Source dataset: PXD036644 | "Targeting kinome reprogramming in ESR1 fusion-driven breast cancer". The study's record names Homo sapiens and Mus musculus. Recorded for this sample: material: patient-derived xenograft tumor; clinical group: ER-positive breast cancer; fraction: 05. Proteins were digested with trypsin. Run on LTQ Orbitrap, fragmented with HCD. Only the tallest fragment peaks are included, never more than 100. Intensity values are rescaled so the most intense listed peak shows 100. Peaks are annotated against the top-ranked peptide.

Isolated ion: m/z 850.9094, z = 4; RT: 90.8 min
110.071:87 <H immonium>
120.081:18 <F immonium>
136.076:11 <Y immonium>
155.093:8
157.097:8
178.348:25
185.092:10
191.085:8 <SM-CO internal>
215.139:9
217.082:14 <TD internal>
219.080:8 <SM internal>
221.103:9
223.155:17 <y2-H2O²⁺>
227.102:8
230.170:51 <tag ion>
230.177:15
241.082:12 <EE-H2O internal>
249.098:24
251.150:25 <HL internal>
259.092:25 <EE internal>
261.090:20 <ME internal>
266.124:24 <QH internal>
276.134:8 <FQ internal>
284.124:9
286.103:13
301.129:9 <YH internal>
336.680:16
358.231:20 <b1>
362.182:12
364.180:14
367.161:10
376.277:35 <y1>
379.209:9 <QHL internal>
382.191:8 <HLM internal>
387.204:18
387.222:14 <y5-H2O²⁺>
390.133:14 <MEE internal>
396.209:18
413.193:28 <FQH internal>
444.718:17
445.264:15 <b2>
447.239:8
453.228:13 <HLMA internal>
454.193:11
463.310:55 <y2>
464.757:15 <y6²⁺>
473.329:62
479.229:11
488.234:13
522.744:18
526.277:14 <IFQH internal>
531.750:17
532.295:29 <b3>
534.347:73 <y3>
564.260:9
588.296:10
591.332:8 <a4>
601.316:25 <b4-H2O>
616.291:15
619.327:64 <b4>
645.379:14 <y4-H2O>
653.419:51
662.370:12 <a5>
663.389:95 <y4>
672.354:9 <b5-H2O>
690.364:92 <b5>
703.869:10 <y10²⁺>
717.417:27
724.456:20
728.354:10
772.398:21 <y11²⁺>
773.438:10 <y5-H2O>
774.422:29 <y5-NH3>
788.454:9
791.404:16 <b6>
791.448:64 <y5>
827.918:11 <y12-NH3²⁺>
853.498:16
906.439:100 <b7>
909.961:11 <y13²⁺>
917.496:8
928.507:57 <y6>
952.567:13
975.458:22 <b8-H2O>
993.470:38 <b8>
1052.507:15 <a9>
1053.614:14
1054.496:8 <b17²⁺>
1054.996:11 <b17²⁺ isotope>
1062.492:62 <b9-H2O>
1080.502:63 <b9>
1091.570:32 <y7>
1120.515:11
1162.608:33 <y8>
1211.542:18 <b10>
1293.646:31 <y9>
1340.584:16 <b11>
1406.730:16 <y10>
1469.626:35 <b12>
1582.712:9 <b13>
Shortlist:
1) (+229.16)-QSSSATDSSMEEIFQHLMAYHQEASK(+229.16) (confidence 99%)
Formula: C139[13C]8H228N36[15N]2O50S2
Theoretical neutral mass: 3399.6117 Da
Precursor mass error: -0.9 ppm
Explained intensity: 74%
Cleavages seen: 24 of 25
Source protein: Interferon-induced GTP-binding protein Mx1 (MX1, P20591)
Location: 565-590
Protein's organism: Homo sapiens
Specificity: one end was not made by the enzyme
Residues the ladder does not order: F14-Q15